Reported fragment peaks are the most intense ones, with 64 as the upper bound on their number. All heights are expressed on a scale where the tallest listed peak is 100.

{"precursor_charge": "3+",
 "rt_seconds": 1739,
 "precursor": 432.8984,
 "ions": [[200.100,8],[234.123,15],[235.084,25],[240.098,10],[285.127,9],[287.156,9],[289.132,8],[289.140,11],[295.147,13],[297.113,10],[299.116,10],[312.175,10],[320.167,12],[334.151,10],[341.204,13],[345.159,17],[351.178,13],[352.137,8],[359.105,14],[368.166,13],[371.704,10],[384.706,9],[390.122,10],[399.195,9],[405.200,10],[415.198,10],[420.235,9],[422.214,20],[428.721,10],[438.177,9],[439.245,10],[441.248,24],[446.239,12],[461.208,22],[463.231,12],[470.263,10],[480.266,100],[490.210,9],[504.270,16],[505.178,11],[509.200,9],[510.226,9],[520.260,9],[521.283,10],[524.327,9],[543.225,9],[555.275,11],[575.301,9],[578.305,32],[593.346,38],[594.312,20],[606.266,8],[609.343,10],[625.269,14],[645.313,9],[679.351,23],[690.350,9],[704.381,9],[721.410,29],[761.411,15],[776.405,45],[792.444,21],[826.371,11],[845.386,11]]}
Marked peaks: 235.08 b2-NH3; 334.15 b3-NH3; 351.18 b3; 422.21 b4; 428.72 b8++; 441.25 y3; 521.28 b5; 578.31 y4; 679.35 y5; 776.41 y6
Best candidate: NHVAVPTHFFK
Assignment confidence: 0.99
Modified residues: none | Chemical formula: C62H89N17O14 | Monoisotopic mass: 1295.6775 Da | Precursor mass error: -3.2 ppm | Share of listed intensity explained: 22% | Cleavages seen: 6 of 10 | Order not shown by the fragments: N1-V3, F9-K11

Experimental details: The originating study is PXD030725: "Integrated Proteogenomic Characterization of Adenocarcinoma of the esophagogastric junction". Biological source: Homo sapiens. Proteomic and phosphoproteomic profiling of esophagogastric junction adenocarcinoma tumors and paired normal adjacent tissues from patients. The design supports tumor versus normal adjacent tissue comparisons and comparison of proteomic subtypes among tumors. Conditions of this sample: material: esophagogastric junction tissue. Proteins were cut into peptides with trypsin. Measured on autoflex.